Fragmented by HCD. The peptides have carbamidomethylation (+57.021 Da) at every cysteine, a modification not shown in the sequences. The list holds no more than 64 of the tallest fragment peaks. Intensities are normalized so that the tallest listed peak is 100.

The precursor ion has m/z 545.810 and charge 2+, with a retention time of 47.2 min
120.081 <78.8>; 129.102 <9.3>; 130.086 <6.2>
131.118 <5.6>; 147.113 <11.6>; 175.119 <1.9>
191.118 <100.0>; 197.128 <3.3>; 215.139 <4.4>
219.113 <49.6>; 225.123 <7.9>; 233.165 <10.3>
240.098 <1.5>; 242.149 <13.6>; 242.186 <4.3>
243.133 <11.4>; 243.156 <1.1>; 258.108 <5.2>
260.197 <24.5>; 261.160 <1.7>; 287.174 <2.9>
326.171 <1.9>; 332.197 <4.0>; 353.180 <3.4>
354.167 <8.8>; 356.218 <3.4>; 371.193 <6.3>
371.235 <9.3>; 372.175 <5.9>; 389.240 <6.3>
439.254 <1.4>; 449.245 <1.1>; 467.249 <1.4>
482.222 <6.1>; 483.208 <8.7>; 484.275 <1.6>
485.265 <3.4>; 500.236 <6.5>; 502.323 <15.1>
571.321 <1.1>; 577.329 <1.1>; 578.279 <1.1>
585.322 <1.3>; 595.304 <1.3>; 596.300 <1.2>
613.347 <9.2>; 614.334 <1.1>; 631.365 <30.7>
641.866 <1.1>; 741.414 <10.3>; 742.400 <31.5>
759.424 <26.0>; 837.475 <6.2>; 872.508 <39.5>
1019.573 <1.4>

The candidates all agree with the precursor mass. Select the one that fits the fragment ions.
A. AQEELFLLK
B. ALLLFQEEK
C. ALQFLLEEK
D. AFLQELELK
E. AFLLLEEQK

D: AFLQELELK. The counts of b and y ions that match are 3 for A, 2 for B, 3 for C, 10 for D and 6 for E.

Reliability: 99%
Peak labels: imm. F 120.081; y1-H2O 129.102; y1-NH3 130.086; y1 147.113; a2 191.118; EL-CO internal 215.139; b2 219.113; EL-H2O internal 225.123; FL-CO internal 233.165; QE-H2O internal 240.098; LQ internal 242.149; y2-H2O 242.186; EL internal 243.133; QE internal 258.108; y2 260.197; FL internal 261.160; b3 332.197; LQE-H2O internal 353.180; ELE-H2O internal 354.167; LEL internal 356.218; LQE internal 371.193; ELE internal 372.175; y3 389.240; LQEL internal 484.275; QELE internal 500.236; y4 502.323; y5-NH3 614.334; y5 631.365; y6-H2O 741.414; y6-NH3 742.400; y6 759.424; y7 872.508; y8 1019.573